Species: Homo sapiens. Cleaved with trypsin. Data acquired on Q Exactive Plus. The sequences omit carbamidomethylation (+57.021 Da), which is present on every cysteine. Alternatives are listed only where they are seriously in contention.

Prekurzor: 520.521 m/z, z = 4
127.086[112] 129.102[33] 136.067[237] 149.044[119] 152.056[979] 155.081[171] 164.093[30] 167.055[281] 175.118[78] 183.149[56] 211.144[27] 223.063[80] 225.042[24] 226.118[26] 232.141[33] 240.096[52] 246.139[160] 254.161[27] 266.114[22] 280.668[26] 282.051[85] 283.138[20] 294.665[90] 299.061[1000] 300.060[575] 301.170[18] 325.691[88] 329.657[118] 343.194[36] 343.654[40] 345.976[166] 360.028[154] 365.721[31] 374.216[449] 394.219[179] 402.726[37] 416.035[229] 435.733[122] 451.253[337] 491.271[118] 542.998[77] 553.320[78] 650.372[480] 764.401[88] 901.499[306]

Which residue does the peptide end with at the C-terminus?
Arginine, written R.

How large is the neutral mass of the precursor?
2078.055 Da, obtained as 4 × (m/z − 1.00728).

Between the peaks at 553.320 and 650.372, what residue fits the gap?
The step is 97.052; proline (P) has residue mass 97.053 and matches it.

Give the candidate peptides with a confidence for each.
PRAS[Phospho]PPPQGPLPGPPGALHR (99%)

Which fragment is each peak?
650.372 = y(6), 374.216 = y(7)++, 451.253 = y(9)++, 901.499 = y(9), 394.219 = b(4)-H3PO4, 246.139 = b(5)-H3PO4++, 435.733 = b(9)-H3PO4++, 491.271 = b(5)-H3PO4, 294.665 = b(6)-H3PO4++, 325.691 = y(6)++, 553.320 = y(5), 175.118 = y(1), 343.654 = b(6)++, 402.726 = y(8)++, 343.194 = b(7)-H3PO4++, 254.161 = b(2), 226.118 = int. PGA, 283.138 = int. PQG, 301.170 = y(9)+++